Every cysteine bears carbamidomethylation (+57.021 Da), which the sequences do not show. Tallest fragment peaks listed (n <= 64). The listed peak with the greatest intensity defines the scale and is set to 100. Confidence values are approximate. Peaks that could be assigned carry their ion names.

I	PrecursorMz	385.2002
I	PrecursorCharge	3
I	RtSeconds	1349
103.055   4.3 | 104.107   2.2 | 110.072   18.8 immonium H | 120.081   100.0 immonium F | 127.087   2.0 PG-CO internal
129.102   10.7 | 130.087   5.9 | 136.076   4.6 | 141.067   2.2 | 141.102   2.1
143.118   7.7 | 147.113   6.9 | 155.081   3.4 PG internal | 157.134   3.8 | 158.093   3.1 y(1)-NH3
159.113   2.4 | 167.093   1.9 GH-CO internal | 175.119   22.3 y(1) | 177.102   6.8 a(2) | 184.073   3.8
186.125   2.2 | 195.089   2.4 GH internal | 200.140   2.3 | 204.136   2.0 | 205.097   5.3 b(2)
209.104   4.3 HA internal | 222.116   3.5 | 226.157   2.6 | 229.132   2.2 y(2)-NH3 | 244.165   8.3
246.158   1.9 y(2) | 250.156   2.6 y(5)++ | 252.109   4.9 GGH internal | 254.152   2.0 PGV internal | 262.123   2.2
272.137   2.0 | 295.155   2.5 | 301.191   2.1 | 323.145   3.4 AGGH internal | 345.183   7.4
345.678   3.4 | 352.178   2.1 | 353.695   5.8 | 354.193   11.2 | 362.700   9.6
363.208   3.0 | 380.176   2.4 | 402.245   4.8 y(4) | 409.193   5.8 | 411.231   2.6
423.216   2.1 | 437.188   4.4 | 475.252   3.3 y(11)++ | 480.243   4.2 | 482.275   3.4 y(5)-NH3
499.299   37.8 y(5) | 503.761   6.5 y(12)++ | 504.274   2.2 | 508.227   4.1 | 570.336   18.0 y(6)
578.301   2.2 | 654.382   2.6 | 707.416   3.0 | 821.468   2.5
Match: FGGAGGHAPGVAR
Estimated probability: 99%
Monoisotopic mass: 1152.5788 Da; Precursor mass error: -0.1 ppm; Backbone bonds with an ion: 7 of 12; Protein: Heterogeneous nuclear ribonucleoprotein M (HNRNPM, P52272); Position in protein: 638-650; Organism: Homo sapiens; Precursor neutral mass: 1152.579 Da; Stretches of unproven order: G3-H7, G10-V11

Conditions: organism=Homo sapiens. Sample conditions: material: liver tissue; method: LC-MS/MS, Q Exactive HF. The spectra were recorded with HCD fragmentation.